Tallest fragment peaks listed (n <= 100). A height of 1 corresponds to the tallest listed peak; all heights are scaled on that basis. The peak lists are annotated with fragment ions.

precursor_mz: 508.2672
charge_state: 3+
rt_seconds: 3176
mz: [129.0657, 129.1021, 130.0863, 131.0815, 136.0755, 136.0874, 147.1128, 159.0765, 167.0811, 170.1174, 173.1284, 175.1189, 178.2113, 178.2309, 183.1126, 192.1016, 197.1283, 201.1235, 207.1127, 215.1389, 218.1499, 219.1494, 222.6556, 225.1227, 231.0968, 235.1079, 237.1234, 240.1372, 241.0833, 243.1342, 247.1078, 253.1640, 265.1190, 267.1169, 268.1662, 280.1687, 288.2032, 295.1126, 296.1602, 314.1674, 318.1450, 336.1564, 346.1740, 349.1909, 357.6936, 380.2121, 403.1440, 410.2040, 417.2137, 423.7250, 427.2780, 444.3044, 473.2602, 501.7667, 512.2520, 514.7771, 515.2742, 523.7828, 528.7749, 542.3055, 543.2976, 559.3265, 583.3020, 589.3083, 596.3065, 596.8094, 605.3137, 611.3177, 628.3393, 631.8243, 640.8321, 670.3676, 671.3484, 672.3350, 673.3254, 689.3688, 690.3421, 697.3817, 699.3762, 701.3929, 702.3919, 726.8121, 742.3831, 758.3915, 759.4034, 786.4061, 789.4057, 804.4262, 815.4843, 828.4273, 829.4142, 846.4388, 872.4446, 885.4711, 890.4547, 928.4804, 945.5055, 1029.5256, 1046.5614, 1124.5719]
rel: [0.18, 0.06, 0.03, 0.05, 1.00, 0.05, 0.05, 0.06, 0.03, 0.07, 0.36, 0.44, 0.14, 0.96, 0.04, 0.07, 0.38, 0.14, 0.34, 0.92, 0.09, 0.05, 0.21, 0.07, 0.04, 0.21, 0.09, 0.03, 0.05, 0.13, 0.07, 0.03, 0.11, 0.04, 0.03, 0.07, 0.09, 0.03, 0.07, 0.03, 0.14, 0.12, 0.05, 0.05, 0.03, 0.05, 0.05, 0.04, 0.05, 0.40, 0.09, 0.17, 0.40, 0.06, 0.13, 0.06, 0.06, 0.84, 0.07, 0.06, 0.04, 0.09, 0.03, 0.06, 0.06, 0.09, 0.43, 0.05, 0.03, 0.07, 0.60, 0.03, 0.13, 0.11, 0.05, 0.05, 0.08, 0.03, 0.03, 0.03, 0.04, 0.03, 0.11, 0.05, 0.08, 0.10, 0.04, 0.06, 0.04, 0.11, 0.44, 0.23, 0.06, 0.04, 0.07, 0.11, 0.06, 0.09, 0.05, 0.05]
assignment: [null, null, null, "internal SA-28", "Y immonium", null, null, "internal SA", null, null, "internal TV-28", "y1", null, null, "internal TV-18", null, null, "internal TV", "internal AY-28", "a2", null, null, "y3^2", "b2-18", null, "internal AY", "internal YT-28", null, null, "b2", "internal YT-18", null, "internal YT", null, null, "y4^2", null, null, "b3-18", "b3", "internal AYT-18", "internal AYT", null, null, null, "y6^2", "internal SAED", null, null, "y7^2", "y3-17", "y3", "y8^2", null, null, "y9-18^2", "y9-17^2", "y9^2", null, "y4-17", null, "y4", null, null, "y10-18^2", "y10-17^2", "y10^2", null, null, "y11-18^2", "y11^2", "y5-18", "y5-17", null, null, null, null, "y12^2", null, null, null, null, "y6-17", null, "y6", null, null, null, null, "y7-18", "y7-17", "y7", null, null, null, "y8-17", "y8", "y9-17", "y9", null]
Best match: EIAYTVSAEDIRR
Probability correct: 99%
Other contenders: nothing close
Modifications: none | Molecular formula: C65H107N19O23 | Error: +0.7 ppm | Intensity explained: 70% | Bonds covered: 10 of 12

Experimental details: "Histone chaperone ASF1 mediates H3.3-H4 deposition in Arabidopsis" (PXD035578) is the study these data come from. Sample origin: Arabidopsis thaliana. Sample conditions: strain: Col-0; method: IP-MS, 140 min gradient, Orbitrap. Protease used: trypsin. Fragmented by HCD.